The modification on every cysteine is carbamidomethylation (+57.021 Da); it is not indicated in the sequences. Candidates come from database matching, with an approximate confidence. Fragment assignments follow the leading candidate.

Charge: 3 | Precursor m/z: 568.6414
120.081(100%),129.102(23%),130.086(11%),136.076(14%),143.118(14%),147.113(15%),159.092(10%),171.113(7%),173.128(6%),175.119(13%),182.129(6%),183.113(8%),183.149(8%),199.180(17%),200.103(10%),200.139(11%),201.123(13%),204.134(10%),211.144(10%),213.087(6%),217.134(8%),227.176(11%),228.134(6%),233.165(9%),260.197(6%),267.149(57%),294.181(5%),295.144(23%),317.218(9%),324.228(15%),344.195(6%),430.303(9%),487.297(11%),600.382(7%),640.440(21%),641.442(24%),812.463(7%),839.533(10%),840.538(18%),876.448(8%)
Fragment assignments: imm. F (120.081), y1-H2O (129.102), y1-NH3 (130.086), y1 (147.113), a2 (217.134), y2 (260.197), y7 (876.448)
Top candidate: PFNKDIIEEMNLLK
Confidence in the match: 60%

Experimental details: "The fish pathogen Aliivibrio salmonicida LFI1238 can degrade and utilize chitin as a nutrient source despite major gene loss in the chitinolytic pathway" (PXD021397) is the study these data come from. This one is from Aliivibrio salmonicida LFI1238. Sample details: strain: LFI1238; medium: minimal medium with 1% beta-chitin as sole carbon source; time: mid-exponential phase. Proteins were subjected to digestion with trypsin. MS/MS on Q Exactive, fragmentation by HCD.